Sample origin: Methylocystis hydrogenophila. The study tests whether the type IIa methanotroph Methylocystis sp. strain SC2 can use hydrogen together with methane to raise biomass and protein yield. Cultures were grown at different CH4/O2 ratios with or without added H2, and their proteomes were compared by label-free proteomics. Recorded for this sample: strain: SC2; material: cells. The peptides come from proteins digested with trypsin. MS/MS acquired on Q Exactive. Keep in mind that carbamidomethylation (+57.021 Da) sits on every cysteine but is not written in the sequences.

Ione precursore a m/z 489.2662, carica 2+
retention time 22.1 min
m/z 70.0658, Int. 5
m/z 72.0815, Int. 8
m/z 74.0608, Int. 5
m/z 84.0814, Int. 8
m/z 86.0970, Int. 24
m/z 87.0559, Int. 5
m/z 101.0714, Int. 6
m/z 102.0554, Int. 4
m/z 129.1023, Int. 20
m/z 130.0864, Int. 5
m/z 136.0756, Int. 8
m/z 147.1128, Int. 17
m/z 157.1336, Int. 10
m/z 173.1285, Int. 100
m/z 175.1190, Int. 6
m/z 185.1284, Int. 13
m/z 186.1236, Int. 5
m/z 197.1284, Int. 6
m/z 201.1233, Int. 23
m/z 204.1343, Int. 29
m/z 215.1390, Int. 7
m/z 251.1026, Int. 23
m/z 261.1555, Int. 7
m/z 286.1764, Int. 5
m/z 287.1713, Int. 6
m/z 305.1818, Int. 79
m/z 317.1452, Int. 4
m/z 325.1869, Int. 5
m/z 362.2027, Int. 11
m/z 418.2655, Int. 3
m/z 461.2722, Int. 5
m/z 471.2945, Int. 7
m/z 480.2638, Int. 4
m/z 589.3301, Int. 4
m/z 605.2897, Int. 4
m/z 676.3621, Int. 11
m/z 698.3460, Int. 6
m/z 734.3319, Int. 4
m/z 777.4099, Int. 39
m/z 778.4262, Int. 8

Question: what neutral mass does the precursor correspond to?
976.518 Da, which is the difference m/z − 1.00728 multiplied by 2.

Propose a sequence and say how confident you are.
- SITSQVTNK	near certain, 99%

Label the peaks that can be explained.
72.0815 (imm. V), 74.0608 (imm. T), 84.0814 (imm. K-NH3), 86.0970 (imm. L/I), 87.0559 (imm. N), 101.0714 (imm. Q), 129.1023 (y1-H2O+), 130.0864 (y1-NH3+), 147.1128 (y1+), 173.1285 (a2+), 197.1284 (int. IT-H2O), 201.1233 (b2+), 215.1390 (int. IT), 261.1555 (y2+), 317.1452 (int. TSQ), 362.2027 (y3+), 461.2722 (y4+), 480.2638 (precursor-H2O++), 589.3301 (y5+), 676.3621 (y6+), 777.4099 (y7+)

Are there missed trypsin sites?
No.

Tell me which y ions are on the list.
y1, y2, y3, y4, y5, y6 and y7.

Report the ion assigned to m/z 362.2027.
It is y3+ at m/z 362.2027: the last 3 residues (TNK), charge 1+.